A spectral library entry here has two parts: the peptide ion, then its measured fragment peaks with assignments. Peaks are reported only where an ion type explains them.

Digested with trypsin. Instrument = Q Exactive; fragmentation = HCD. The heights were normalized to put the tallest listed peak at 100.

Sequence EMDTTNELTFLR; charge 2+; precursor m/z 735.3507
120.081   46 immonium F; 175.120   70 y1; 233.094   42 a2; 435.272   100 y3;
536.319   46 y4; 649.408   75 y5; 778.443   63 y6; 892.493   80 y7;
993.536   67 y8; 1209.613   83 y10
Probability: 0.99

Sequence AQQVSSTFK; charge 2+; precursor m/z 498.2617
101.072   27 immonium Q; 120.081   12 immonium F; 129.102   33 y1-H2O; 130.086   14 y1-NH3;
147.113   30 y1; 161.092   22 internal ST-CO; 171.076   47 internal ST-H2O; 172.108   10 a2;
182.093   6 b2-H2O; 183.077   76 b2-NH3; 189.087   13 internal ST; 200.103   91 b2;
200.139   12 internal QV-CO; 228.134   11 internal QV; 294.181   31 y2; 311.134   7 b3-NH3;
328.162   22 b3; 389.708   22 y7-H2O++; 395.229   23 y3; 453.737   30 y8-H2O++;
482.262   24 y4; 551.279   8 y5-H2O; 569.294   92 y5; 668.362   71 y6;
778.413   27 y7-H2O; 779.396   66 y7-NH3; 796.420   100 y7; 907.448   38 y8-NH3
Probability: 0.99

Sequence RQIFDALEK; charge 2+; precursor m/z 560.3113
101.108   2 immonium K; 102.055   20 immonium E; 112.087   2 immonium R-NH3; 120.081   4 immonium F;
129.102   54 y1-H2O; 130.086   42 y1-NH3; 147.113   56 y1; 157.134   3 internal AL-CO;
185.129   4 internal AL; 243.134   4 internal LE; 258.145   49 y2-H2O; 263.104   3 internal FD;
276.155   30 y2; 285.168   2 b2; 330.678   4 b5++; 366.196   5 b6++;
370.258   2 a3; 389.240   6 y3; 398.253   8 b3; 460.278   21 y4;
517.328   2 a4; 545.323   7 b4; 551.305   7 parent-H2O++; 551.800   9 parent-NH3++;
643.321   12 b5-NH3; 660.347   97 b5; 703.388   4 a6; 714.351   8 b6-NH3;
722.373   3 y6; 731.385   100 b6; 816.473   47 a7; 827.446   7 b7-NH3;
844.469   71 b7; 945.516   28 a8; 956.481   6 b8-NH3; 973.510   54 b8
Probability: 0.99